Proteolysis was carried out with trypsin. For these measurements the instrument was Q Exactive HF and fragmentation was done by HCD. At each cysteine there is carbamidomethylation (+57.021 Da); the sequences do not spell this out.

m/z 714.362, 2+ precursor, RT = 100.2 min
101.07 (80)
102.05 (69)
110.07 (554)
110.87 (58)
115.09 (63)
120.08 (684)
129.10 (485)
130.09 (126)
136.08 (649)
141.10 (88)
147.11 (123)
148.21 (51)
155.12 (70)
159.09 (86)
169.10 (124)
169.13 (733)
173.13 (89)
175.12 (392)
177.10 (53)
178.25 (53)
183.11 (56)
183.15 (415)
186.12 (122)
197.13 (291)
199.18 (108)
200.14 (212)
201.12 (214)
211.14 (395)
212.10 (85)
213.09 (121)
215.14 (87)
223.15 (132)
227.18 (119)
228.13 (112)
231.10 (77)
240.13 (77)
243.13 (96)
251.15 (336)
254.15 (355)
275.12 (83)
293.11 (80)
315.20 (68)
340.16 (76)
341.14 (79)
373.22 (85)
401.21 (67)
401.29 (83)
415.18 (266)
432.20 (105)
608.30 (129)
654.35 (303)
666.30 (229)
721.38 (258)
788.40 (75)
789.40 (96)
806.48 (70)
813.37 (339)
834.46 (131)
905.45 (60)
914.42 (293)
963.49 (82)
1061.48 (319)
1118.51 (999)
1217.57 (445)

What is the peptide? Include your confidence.
* LPVGFTFSFPCR (prob. 99%)

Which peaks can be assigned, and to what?
immonium F at 120.08 | y1+ at 175.12 | a2+ at 183.15 | b2+ at 211.14 | internal PVG at 254.15 | y3-NH3+ at 415.18 | y3+ at 432.20 | y5+ at 666.30 | y6+ at 813.37 | y7+ at 914.42 | y8+ at 1061.48 | y9+ at 1118.51 | y10+ at 1217.57

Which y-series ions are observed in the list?
y1, y3, y5, y6, y7, y8, y9 and y10.

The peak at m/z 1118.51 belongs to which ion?
That's y9+ at m/z 1118.51, in other words the last 9 residues (GFTFSFPCR), charge 1+.

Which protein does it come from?
hexokinase (HK1, A0ABI7Y7U3), residues 287 to 298.